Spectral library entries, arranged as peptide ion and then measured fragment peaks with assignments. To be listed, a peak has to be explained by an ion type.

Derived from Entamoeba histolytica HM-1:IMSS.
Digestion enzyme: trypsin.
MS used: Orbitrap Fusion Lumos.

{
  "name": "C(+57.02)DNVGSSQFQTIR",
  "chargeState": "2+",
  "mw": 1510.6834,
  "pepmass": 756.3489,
  "MZ": [175.1189,276.0651,373.0816,389.2512,390.1080,461.1819,489.1769,664.3804,792.4341,879.4690,966.4977,1006.5057,1023.5203,1122.5853,1236.6421],
  "y": [23,28,7,8,44,10,9,10,7,16,15,5,100,13,11],
  "annotation": ["y1+","b2+","b3-NH3+","y3+","b3+","a4+","b4+","y5+","y6+","y7+","y8+","y9-NH3+","y9+","y10+","y11+"]
}
P(correct): 0.99

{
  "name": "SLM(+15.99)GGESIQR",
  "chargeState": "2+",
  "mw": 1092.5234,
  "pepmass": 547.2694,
  "MZ": [173.1283,175.1191,201.1230,284.1609,303.1772,341.1819,348.1592,415.2120,416.2618,447.2119,503.2931,515.2698,515.7724,632.3384,689.3596,746.3776,829.4138,893.4138],
  "y": [78,15,20,5,10,18,6,36,4,9,16,10,10,8,20,100,33,33],
  "annotation": ["a2+","y1+","b2+","b3-CH4SO+","y2+","b4-CH4SO+","b3+","y8-CH4SO++","y3+","y8++","y4+","p-CH4SO++","p-CH4SO++ M+1","y5+","y6+","y7+","y8-CH4SO+","y8+"]
}
P(correct): 0.99